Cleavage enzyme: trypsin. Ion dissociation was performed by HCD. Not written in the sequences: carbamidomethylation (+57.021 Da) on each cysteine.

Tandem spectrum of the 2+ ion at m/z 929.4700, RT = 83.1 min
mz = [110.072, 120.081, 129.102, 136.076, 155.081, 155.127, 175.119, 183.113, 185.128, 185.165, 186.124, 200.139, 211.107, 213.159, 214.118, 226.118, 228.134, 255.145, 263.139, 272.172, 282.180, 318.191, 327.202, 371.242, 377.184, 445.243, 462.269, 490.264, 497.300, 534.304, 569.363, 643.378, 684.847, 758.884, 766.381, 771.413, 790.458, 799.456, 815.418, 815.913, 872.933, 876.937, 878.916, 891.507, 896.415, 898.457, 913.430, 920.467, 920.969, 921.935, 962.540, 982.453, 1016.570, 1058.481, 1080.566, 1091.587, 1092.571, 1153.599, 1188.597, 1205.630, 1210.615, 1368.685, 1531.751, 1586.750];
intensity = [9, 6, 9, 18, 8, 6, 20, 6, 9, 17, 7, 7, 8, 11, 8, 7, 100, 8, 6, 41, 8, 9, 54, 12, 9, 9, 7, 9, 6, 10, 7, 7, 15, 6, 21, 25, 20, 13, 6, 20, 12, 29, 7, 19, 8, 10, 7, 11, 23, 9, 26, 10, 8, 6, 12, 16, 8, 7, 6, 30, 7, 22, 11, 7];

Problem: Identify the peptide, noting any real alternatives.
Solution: INVYYNEASGGRYVPR (99%)

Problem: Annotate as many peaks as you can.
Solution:
136.076: Imm-Y
175.119: y1
186.124: int(NV-CO)
200.139: a2
211.107: b2-NH3
214.118: int(NV)
228.134: b2
255.145: y2-NH3
263.139: int(VY)
272.172: y2
327.202: b3
371.242: y3
377.184: int(NVY)
462.269: a4
490.264: b4
534.304: y4
684.847: y12(2+)
766.381: y13(2+)
815.913: y14(2+)
872.933: y15(2+)
896.415: b7
920.467: precursor-H2O(2+)
920.969: precursor-NH3(2+)
1188.597: y11-NH3
1368.685: y12
1531.751: y13
1586.750: b14